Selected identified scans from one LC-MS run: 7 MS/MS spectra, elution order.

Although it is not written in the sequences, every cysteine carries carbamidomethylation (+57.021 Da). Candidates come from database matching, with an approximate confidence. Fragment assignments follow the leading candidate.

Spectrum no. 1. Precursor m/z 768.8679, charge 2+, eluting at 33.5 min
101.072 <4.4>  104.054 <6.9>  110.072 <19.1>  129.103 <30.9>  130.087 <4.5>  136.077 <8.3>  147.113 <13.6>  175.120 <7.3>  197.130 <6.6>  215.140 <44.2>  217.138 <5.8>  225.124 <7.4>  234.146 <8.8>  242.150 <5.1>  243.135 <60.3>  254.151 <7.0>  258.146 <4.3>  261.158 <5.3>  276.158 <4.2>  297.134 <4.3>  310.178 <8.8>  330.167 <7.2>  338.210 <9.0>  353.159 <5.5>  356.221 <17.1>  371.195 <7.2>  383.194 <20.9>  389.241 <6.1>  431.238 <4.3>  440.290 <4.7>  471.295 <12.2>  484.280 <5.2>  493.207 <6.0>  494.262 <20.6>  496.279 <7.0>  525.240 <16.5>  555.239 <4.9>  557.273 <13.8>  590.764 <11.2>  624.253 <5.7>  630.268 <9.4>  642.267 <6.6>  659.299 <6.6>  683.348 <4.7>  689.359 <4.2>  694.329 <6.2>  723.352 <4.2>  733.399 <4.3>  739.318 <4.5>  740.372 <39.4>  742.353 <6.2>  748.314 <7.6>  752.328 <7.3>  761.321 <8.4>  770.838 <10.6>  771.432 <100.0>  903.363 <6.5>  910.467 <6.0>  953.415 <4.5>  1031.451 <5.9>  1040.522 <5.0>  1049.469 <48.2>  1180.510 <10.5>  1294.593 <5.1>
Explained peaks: 104.05 imm(M), 110.07 imm(H), 129.10 y1-H2O, 130.09 y1-NH3, 147.11 y1, 215.14 a2, 225.12 b2-H2O, 243.14 b2, 338.21 b3-H2O, 356.22 b3, 493.21 PEEH internal, 525.24 y9(2+), 557.27 y5, 590.76 y10(2+), 630.27 PEEHH internal, 694.33 y6, 1031.45 y9-H2O, 1049.47 y9, 1180.51 y10
Top candidate: EIIMPEEHHGTDK as its M+1 isotope [very strong, 99%]
Explained intensity: 44%
Species: Candida albicans

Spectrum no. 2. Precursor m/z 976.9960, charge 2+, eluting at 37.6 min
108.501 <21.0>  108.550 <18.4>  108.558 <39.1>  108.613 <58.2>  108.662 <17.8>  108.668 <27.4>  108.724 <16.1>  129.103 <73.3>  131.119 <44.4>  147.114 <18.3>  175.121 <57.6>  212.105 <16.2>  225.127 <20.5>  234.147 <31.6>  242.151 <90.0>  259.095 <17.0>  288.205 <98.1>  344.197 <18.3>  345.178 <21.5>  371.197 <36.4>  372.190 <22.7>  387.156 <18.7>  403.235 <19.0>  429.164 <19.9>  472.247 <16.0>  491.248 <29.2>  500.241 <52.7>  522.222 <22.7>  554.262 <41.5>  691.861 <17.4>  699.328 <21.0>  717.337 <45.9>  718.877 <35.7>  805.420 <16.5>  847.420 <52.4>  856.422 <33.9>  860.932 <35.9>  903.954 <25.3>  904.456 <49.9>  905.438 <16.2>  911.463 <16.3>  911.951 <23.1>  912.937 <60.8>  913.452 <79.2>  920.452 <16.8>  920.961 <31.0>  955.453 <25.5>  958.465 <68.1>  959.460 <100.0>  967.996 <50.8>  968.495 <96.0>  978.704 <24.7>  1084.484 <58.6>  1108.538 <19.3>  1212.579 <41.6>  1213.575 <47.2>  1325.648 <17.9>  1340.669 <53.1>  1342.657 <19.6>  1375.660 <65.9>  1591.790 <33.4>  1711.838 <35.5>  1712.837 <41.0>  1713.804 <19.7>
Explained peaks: 129.10 y1-H2O, 147.11 y1, 225.13 b2-NH3, 234.15 y2, 242.15 b2, 344.20 y3-H2O, 345.18 y3-NH3, 371.20 b3, 387.16 QEE internal, 491.25 y4, 500.24 b4, 718.88 y12-NH3(2+), 847.42 y14-H2O(2+), 856.42 y14(2+), 903.95 b15(2+), 904.46 b15(2+) isotope, 911.46 y15-H2O(2+), 911.95 y15-NH3(2+), 920.45 y15(2+), 920.96 y15(2+) isotope, 955.45 y8, 968.00 parent-H2O(2+), 968.50 parent-NH3(2+), 1084.48 y9, 1212.58 y10, 1213.58 y10 isotope, 1340.67 y11, 1591.79 b13, 1711.84 y14, 1712.84 y14 isotope
Top candidate: IQEEIKKEELAEEQSK with a sodium ion in place of a proton (+21.982 Da) (unlocalised) [strong, 90%]
Species: Candida albicans

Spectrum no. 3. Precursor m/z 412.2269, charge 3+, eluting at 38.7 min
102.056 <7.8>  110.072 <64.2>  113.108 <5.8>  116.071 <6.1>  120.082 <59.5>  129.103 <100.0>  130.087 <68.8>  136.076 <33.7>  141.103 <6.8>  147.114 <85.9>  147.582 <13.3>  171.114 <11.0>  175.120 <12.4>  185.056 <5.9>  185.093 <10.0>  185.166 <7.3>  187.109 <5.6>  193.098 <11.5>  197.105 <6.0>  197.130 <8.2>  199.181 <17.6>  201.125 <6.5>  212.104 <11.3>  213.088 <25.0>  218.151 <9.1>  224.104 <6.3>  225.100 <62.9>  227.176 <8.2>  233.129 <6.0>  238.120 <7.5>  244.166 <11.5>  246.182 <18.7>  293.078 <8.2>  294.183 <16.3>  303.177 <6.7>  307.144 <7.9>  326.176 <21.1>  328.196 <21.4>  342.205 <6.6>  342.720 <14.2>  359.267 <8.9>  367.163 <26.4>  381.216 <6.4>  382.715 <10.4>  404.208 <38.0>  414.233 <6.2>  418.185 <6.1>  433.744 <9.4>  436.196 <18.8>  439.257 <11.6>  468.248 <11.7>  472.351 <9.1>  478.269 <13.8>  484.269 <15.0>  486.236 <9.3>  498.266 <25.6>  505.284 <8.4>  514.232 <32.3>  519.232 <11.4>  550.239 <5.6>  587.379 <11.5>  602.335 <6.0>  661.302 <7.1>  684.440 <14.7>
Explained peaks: 110.07 imm(H), 129.10 y1-H2O, 130.09 y1-NH3, 147.11 y1, 197.11 a2, 225.10 b2, 246.18 y2, 342.21 DIL internal, 342.72 y6(2+), 359.27 y3, 418.19 b4-H2O, 436.20 b4, 439.26 PDIL internal, 472.35 y4, 486.24 b9-NH3(2+), 550.24 b5, 587.38 y5
Top candidate: HSPNNPDILVK as its M+1 isotope [very strong, 99%]
Explained intensity: 44%
Species: Candida albicans

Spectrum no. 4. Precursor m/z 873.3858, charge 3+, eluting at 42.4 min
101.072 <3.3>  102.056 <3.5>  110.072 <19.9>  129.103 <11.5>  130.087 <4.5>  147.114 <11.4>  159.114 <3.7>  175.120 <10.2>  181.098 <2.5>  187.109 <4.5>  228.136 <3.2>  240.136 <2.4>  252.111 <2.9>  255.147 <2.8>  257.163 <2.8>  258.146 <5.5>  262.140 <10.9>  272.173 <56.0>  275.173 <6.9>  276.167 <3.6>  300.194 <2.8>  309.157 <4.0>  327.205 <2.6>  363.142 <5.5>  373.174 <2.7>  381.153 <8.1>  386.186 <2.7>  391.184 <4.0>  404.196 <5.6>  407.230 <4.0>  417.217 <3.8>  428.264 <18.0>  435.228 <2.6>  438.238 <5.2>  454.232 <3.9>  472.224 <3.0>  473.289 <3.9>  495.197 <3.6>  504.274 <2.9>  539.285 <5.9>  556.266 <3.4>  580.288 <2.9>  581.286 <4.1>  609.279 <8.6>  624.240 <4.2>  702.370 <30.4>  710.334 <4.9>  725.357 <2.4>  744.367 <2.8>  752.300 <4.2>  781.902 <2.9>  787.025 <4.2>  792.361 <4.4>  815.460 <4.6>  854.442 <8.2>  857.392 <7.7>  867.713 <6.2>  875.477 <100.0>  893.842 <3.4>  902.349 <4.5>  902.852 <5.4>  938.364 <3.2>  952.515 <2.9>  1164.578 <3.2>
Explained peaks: 101.07 imm(Q), 102.06 imm(E), 110.07 imm(H), 129.10 y1-H2O, 130.09 y1-NH3, 147.11 y1, 262.14 y2, 363.14 b3-H2O, 373.17 y3-H2O, 381.15 b3, 391.18 y3, 495.20 b4, 504.27 y4, 556.27 PTLED internal, 624.24 b5, 702.37 y6, 752.30 b6, 792.36 y20(3+), 815.46 y7, 867.71 parent-NH3(3+), 893.84 b15-NH3(2+), 902.35 b15(2+), 902.85 b15(2+) isotope, 938.36 b8, 952.52 y8
Top candidate: NEHNEQGEQNENNEHIPTLEDK [very strong, 99%]
Explained intensity: 34%
Species: Candida albicans

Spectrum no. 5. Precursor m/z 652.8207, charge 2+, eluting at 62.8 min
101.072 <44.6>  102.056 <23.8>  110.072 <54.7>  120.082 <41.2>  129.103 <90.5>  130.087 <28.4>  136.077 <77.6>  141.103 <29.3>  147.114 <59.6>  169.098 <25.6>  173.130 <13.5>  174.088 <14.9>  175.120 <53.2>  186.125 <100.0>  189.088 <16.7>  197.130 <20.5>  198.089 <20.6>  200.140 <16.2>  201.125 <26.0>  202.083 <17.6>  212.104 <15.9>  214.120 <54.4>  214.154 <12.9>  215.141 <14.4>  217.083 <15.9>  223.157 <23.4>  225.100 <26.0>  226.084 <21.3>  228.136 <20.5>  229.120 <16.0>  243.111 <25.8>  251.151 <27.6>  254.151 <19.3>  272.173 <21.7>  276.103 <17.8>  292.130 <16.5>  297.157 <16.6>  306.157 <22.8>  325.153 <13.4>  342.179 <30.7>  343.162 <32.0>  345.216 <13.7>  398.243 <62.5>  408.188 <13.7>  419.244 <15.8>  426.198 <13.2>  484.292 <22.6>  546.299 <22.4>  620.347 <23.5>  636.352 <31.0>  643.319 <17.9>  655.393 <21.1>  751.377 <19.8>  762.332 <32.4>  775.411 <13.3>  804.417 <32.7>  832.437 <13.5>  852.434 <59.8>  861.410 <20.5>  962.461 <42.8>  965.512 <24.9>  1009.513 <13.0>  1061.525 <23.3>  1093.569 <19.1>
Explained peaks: 101.07 a1, 175.12 y1, 225.10 b2-H2O, 226.08 b2-NH3, 243.11 b2, 272.17 y2, 325.15 b3-NH3, 342.18 b3, 426.20 b4-NH3, 643.32 parent-H2O(2+), 762.33 y6, 861.41 y7, 962.46 y8, 1061.53 y9
Top candidate: QNVTVNNMMPR as its M+1 isotope [very strong, 99%]
Explained intensity: 21%
Species: Candida albicans

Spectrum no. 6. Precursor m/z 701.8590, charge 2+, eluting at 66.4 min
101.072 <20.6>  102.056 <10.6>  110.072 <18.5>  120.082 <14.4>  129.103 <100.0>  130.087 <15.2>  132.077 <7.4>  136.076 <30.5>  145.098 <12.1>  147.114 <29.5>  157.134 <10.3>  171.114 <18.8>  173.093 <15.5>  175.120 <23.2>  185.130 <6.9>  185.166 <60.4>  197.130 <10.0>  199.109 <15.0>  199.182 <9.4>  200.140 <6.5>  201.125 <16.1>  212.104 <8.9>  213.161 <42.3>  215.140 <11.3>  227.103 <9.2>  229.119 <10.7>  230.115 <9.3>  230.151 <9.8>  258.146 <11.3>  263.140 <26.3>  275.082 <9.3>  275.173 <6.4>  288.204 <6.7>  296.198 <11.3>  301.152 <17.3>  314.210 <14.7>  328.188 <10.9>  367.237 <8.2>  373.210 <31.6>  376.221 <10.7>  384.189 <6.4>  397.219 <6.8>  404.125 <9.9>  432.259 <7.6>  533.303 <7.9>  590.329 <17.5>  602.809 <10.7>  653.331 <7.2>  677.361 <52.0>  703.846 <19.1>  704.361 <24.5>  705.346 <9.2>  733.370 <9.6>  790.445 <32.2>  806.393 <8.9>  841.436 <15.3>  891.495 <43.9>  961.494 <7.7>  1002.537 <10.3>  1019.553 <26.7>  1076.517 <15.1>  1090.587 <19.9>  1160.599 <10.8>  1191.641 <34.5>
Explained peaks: 101.07 imm(Q), 102.06 imm(E), 129.10 y1-H2O, 130.09 y1-NH3, 147.11 y1, 171.11 a2, 199.11 b2, 258.15 y2-NH3, 275.17 y2, 376.22 y3, 602.81 y10(2+), 653.33 y11(2+), 733.37 y6, 961.49 y8, 1076.52 y9
Top candidate: PTKDDIDELTQK [strong, 90%]
Explained intensity: 26%
Species: Candida albicans

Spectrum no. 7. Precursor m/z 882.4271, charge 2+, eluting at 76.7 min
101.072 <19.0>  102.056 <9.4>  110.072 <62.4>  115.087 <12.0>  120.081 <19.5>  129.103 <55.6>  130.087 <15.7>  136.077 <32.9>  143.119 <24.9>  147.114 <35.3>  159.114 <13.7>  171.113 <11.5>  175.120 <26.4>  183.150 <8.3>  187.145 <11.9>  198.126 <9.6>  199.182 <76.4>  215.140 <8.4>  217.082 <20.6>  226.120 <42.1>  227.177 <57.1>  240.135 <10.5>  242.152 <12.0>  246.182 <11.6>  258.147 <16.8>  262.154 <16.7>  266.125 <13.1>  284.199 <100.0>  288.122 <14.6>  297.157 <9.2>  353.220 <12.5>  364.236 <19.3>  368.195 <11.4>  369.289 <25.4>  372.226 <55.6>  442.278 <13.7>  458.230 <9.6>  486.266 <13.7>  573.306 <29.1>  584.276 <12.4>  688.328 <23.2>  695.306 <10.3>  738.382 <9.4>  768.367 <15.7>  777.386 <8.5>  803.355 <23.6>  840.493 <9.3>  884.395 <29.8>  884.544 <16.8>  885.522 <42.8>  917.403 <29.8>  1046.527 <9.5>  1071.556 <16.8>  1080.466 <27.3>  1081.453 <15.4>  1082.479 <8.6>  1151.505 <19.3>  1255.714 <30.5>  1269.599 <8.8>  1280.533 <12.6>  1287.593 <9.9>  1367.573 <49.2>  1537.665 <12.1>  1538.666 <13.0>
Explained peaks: 101.07 imm(Q), 102.06 imm(E), 129.10 y1-H2O, 130.09 y1-NH3, 136.08 imm(Y), 143.12 LG-CO internal, 147.11 y1, 171.11 LG internal, 198.13 PQ-CO internal, 199.18 a2, 217.08 SE internal, 226.12 PQ internal, 227.18 b2, 258.15 y2-NH3, 284.20 b3, 288.12 SEA internal, 372.23 y3, 486.27 y4, 573.31 y5, 688.33 y6, 803.36 y7, 917.40 y8, 1080.47 y9, 1151.51 y10, 1280.53 y11, 1367.57 y12, 1537.67 y14, 1538.67 y14 isotope
Top candidate: ILGISEAYNN(deam)DSNPQK [strong, 95%]
Explained intensity: 59%
Species: Candida albicans

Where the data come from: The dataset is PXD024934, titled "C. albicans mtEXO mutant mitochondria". Sample: Candida albicans. Conditions of this sample: material: isolated mitochondria; extract: FASP trypsin digest. The protease used was trypsin. Mass spectrometer LTQ Orbitrap Elite, fragmentation HCD.